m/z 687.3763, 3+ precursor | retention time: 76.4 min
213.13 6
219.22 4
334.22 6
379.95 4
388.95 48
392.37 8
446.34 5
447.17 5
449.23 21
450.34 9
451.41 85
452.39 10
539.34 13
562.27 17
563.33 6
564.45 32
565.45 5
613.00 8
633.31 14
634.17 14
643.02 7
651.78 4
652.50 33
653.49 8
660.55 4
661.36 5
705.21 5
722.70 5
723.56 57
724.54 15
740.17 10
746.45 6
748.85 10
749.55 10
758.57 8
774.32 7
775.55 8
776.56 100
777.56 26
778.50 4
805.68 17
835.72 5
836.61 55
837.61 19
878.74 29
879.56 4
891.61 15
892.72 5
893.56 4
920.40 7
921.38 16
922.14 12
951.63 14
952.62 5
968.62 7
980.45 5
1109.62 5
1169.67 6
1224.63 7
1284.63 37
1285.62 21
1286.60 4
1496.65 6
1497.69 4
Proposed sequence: [iTRAQ8plex]-SFLALDW[Dioxidation]DPDLK[iTRAQ8plex] (confidence 0.90)
Precursor mass error: -0.8 ppm | Intensity explained: 73% | Bond coverage: 10 of 11 | Measured neutral mass: 2059.107 Da
Ions assigned: 388.95 = y4(2+) | 392.37 = b1 | 446.34 = y5(2+) | 451.41 = y1 | 452.39 = y1 iso1 | 539.34 = b2 | 564.45 = y2 | 565.45 = y2 iso1 | 613.00 = y7(2+) | 643.02 = b8(2+) | 652.50 = b3 | 653.49 = b3 iso1 | 660.55 = y8-H2O(2+) | 705.21 = y9(2+) | 723.56 = b4 | 724.54 = b4 iso1 | 740.17 = b10-H2O(2+) | 748.85 = b10(2+) | 758.57 = y4-H2O | 776.56 = y4 | 777.56 = y4 iso1 | 805.68 = b11(2+) | 836.61 = b5 | 837.61 = b5 iso1 | 891.61 = y5 | 892.72 = y5 iso1 | 951.63 = b6 | 952.62 = b6 iso1 | 1109.62 = y6 | 1169.67 = b7 | 1224.63 = y7 | 1284.63 = b8 | 1285.62 = b8 iso1

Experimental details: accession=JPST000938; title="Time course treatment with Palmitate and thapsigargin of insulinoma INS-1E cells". Species sampled: Rattus rattus. Experimental condition: material: INS-1E insulinoma cells; strain: INS-1E. Proteolytic enzyme: trypsin. Recorded with CID fragmentation (instrument: LTQ Orbitrap Velos). MS2 resolution: low (0.5 m/z tolerance).